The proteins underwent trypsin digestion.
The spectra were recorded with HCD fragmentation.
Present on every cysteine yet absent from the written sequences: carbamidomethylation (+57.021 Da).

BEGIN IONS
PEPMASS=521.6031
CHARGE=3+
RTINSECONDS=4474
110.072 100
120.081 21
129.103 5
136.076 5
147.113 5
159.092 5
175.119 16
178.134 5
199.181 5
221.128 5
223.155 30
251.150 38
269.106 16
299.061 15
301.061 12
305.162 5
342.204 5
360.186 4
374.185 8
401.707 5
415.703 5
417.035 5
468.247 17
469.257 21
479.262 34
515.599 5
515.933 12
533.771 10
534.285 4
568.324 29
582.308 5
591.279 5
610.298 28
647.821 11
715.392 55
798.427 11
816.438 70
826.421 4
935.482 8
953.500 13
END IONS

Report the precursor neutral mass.
1561.787 Da, which is the difference m/z − 1.00728 multiplied by 3.

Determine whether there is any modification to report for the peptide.
Nope.

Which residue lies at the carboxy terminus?
That is arginine (R).

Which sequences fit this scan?
HLLDMHTFVFFR
Conf.: high

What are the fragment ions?
  175.12 y1
  469.26 y3
  568.32 y4
  715.39 y5
  816.44 y6
  953.50 y7
  251.15 b2
  479.26 b4
  610.30 b5
  374.19 b6^2+
  305.16 y2-NH3
  798.43 y6-H2O
  935.48 y7-H2O
  468.25 y7-H2O^2+
  533.77 y8-H2O^2+
  591.28 y9-H2O^2+
  647.82 y10-H2O^2+
  415.70 b7-H2O^2+
  223.16 a2
  582.31 a5
  515.60 p-H2O^3+
  515.93 p-NH3^3+
  269.11 internal MH
  342.20 internal LLD
  110.07 imm H
  120.08 imm F